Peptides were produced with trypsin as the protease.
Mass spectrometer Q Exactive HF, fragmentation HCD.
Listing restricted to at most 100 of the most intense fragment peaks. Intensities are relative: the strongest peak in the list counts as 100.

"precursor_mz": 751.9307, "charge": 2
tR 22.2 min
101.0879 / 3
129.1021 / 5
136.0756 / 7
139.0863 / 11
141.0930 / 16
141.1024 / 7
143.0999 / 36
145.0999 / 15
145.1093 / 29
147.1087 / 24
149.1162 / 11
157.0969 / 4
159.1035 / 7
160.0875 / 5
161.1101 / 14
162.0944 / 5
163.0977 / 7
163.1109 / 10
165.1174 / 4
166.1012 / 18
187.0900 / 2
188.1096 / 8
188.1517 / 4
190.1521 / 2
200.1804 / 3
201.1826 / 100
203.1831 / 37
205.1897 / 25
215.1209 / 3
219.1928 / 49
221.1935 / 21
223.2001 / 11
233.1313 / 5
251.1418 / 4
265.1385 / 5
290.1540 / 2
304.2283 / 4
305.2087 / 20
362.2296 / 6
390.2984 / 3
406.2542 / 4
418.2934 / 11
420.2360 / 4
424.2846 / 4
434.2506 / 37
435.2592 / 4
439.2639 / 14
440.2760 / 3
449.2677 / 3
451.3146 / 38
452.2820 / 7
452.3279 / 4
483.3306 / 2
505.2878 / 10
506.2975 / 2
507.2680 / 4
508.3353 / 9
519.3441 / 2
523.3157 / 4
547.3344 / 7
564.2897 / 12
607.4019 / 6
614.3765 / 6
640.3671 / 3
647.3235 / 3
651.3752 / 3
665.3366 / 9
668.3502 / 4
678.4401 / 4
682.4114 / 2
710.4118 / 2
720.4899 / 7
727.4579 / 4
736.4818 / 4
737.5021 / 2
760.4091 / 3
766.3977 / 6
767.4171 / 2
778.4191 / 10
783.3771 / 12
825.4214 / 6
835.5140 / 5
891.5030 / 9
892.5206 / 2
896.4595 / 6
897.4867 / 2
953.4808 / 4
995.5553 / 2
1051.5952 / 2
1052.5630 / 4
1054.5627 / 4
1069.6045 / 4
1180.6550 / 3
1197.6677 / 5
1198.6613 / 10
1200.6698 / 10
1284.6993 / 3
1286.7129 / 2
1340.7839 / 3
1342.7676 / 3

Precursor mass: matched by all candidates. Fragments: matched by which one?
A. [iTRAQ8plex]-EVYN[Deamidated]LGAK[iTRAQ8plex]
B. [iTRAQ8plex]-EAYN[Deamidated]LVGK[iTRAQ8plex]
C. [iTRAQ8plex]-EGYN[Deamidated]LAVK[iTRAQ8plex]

Result: B, [iTRAQ8plex]-EAYN[Deamidated]LVGK[iTRAQ8plex]. Count the b and y ions that match: 4 for A, 11 for B and 5 for C.

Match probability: 0.99
Fragment ions: 451.31: y1, 434.25: b1, 305.21: cleaved tag, 783.38: b4, 505.29: b2, 508.34: y2, 720.49: y4, 136.08: imm. Y, 896.46: b5, 607.40: y3, 835.51: y5, 668.35: b3, 1069.60: y7, 406.25: a1